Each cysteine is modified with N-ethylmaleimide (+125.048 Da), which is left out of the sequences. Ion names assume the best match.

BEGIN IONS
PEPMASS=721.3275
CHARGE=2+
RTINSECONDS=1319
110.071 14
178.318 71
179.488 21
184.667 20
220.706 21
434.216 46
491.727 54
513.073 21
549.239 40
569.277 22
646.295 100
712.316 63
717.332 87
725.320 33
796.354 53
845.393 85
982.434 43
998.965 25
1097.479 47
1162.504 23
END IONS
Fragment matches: 110.071 (immonium H), 434.216 (y3), 491.727 (y8++), 549.239 (y4), 646.295 (y5), 712.316 (prec-H2O++), 717.332 (y6), 725.320 (b7), 796.354 (b8), 845.393 (y7), 1097.479 (y9)
Suggested sequence: SGSIDHQAPDMQR
Probability: 99%
Chemical formula: C57H92N20O22S
Monoisotopic mass: 1440.6416 Da
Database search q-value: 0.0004
Observed mass: 1440.640 Da
Order not shown by the fragments: S1-I4, M11-R13

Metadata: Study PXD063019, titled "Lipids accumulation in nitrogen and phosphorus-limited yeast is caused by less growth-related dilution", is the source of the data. The study covers Yarrowia lipolytica and Rhodotorula toruloides. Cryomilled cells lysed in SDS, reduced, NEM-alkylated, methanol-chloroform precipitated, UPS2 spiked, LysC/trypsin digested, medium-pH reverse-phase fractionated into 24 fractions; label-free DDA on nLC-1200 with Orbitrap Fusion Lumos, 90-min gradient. Enzymatic digestion was performed using trypsin. MS2 fragmentation method: HCD.